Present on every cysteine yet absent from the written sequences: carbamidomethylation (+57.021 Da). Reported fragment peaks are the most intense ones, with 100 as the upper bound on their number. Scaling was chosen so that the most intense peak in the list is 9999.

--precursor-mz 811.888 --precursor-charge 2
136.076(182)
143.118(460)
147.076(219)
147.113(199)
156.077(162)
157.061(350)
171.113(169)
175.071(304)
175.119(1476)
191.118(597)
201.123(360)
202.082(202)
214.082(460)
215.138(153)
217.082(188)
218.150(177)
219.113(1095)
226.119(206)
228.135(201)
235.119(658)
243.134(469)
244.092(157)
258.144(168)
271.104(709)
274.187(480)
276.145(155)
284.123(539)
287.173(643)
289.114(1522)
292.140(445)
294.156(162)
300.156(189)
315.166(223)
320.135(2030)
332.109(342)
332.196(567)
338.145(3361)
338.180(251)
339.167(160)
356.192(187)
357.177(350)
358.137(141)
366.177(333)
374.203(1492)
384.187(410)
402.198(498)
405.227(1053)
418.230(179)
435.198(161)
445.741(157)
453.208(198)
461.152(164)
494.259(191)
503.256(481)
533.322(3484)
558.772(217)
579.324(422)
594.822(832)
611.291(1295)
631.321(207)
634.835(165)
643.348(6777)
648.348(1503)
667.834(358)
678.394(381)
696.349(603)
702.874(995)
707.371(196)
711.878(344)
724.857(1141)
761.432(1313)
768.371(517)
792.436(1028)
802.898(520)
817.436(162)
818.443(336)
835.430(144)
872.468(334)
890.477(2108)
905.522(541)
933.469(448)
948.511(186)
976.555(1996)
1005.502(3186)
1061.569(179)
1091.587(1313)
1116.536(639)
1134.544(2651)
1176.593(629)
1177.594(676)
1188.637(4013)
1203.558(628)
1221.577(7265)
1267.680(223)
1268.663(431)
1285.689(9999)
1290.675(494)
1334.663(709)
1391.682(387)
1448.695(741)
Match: SSGGLSEDEIDKMVR
Assignment confidence: firm, 99%
Other possibilities: -
Modified residues: none | Formula: C65H111N19O27S | Theoretical neutral mass: 1621.7618 Da | Cleavages seen: 14 of 14 | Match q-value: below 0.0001
Ion assignments:
y1 +R: 175.119
y2 +V: 274.187
y3 +M: 405.227
y4 +K: 533.322
y5 +D: 648.348
y6 +I: 761.432
y7 +E: 890.477
y7++: 445.741
y8 +D: 1005.502
y8++: 503.256
y9 +E: 1134.544
y10 +S: 1221.577
y10++: 611.291
y11 +L: 1334.663
y11++: 667.834
y12 +G: 1391.682
y12++: 696.349
y13 +G: 1448.695
y13++: 724.857
y14++ +S: 768.371
b2 +SS: 175.071
b4 +GG: 289.114
b5 +L: 402.198
y5-NH3: 631.321
y7-H2O: 872.468
y9-H2O: 1116.536
y9-H2O++: 558.772
y10-H2O: 1203.558
b2-H2O: 157.061
b3-H2O: 214.082
b4-H2O: 271.104
b5-H2O: 384.187
a2: 147.076
a5: 374.203
GL-CO internal: 143.118
GL internal: 171.113
LS internal: 201.123
SGG internal: 202.082
EI-CO internal: 215.138
SE internal: 217.082
GGL internal: 228.135
EI internal: 243.134
GLS internal: 258.144
SGGL internal: 315.166
SED internal: 332.109
SEDE internal: 461.152

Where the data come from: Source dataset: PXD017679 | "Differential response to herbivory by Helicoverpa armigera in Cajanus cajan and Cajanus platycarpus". In terms of species, the sample is from Cajanus cajan. Sample details: material: leaf. Digestion enzyme: trypsin. Analysis was carried out on Q Exactive HF.